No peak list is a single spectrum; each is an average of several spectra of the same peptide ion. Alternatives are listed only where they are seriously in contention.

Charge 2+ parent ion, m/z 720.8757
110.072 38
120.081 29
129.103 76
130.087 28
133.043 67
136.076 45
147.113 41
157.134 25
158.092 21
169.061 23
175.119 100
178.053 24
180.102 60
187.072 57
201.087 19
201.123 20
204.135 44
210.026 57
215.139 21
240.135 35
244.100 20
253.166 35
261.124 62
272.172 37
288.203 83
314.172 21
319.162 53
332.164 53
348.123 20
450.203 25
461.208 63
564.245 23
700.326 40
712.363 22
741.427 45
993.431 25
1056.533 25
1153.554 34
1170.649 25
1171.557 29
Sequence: LRDGEEPLNELR (prob. 0.90)
Calculated monoisotopic mass: 1439.7369 Da | Matched intensity: 28% | Cleavages seen: 5 of 11 | Species: Escherichia coli
Matched peaks: y(1) at 175.119, y(2) at 288.203, y(6) at 741.427, b(6) at 700.326, b(2)-NH3 at 253.166, b(10) at 1153.554, y(10) at 1171.557, y(9) at 1056.533, p-NH3²⁺ at 712.363, y(1)-NH3 at 158.092

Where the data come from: Taxon: Escherichia coli. Fragmentation type: HCD.